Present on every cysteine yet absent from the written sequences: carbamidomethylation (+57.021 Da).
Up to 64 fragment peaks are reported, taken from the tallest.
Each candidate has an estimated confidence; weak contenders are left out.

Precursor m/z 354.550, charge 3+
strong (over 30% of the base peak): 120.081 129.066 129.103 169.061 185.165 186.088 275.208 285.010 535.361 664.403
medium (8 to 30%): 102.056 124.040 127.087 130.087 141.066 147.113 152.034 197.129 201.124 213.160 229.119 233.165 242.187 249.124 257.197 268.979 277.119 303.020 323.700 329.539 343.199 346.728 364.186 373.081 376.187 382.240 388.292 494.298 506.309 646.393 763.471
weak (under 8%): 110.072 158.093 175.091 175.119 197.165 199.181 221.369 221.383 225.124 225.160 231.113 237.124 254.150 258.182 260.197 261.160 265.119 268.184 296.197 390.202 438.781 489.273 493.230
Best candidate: GQLVEFLKK
Est. probability: 0.99
Monoisotopic mass: 1060.6281 Da
Cleavages seen: 7 of 8
Source protein: Cyclin-G-associated kinase (GAK, O14976)
Organism: Homo sapiens
Identified fragments:
* 147.11 = y1
* 275.21 = y2
* 388.29 = y3
* 535.36 = y4
* 268.18 = y4^2+
* 664.40 = y5
* 763.47 = y6
* 382.24 = y6^2+
* 438.78 = y7^2+
* 186.09 = b2
* 129.10 = y1-H2O
* 130.09 = y1-NH3
* 257.20 = y2-H2O
* 258.18 = y2-NH3
* 646.39 = y5-H2O
* 323.70 = y5-H2O^2+
* 494.30 = y8-NH3^2+
* 169.06 = b2-NH3
* 158.09 = a2
* 185.17 = internal LV-CO
* 201.12 = internal VE-CO
* 213.16 = internal LV
* 229.12 = internal VE
* 233.17 = internal FL-CO
* 242.19 = internal LK
* 249.12 = internal EF-CO
* 261.16 = internal FL
* 277.12 = internal EF
* 376.19 = internal VEF
* 390.20 = internal EFL
* 489.27 = internal LVEF
* 102.06 = Imm-E
* 120.08 = Imm-F

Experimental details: Sample from Homo sapiens. Proteolytic enzyme: trypsin. Acquired with HCD fragmentation.